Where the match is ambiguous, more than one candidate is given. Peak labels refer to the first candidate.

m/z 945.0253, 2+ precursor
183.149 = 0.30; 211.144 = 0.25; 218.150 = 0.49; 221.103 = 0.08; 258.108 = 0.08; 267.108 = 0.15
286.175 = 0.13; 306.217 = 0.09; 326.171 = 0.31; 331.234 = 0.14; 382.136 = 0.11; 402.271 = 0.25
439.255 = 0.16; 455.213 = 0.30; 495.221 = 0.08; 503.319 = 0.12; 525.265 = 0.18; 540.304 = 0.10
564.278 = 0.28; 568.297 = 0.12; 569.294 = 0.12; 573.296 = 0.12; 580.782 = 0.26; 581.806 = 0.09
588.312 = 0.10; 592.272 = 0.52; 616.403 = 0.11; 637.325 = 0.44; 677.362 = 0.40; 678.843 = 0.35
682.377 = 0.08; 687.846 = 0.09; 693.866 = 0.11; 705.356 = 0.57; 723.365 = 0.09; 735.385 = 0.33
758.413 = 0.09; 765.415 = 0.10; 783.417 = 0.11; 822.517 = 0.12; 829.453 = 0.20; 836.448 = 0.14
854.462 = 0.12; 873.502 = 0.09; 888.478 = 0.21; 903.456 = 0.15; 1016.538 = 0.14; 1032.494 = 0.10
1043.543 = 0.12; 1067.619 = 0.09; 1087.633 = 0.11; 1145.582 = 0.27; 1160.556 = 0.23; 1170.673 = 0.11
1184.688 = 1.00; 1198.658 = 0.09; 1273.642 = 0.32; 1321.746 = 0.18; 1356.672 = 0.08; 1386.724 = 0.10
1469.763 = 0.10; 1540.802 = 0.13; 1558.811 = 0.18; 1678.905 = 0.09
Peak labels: 218.150 = y2 | 331.234 = y3 | 402.271 = y4 | 503.319 = y5 | 616.403 = y6 | 873.502 = y8 | 1087.633 = y10 | 1184.688 = y11 | 1321.746 = y12 | 783.417 = y14^2 | 1678.905 = y15 | 888.478 = y16^2 | 211.144 = b2 | 439.255 = b4 | 568.297 = b5 | 705.356 = b6 | 903.456 = b8 | 1016.538 = b9 | 1145.582 = b10 | 573.296 = b10^2 | 1273.642 = b11 | 637.325 = b11^2 | 1386.724 = b12 | 693.866 = b12^2 | 1558.811 = b14 | 836.448 = b15^2 | 306.217 = b3-18 | 1469.763 = b13-18 | 735.385 = b13-18^2 | 1540.802 = b14-18 | 183.149 = a2 | 540.304 = a5 | 677.362 = a6 | 258.108 = internal EQ | 267.108 = internal EH | 286.175 = internal LTA | 326.171 = internal PLD | 382.136 = internal DEH | 455.213 = internal PLDE | 495.221 = internal LDEH | 569.294 = internal PTIEQ | 592.272 = internal PLDEH | 682.377 = internal PTIEQL
Rank 1: IPLDEHPTIEQLTALAK
Estimated confidence: confident, 99%
PTMs: none
Molecular formula: C85H141N21O27
Monoisotopic mass: 1888.0306 Da
Precursor mass error: +2.9 ppm
Intensity explained: 76%
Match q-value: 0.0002
Source protein: Citrate lyase, subunit1 (CT1089, Q8KDG1)
Protein positions: 140-156
Taxon: Chlorobaculum tepidum

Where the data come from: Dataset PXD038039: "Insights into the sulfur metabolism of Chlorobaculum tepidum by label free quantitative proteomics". This sample is of Chlorobaculum tepidum TLS origin. Sample details: material: whole cell lysate; time: 20 hours post incubation. The protease used was trypsin. MS/MS fragmentation: HCD.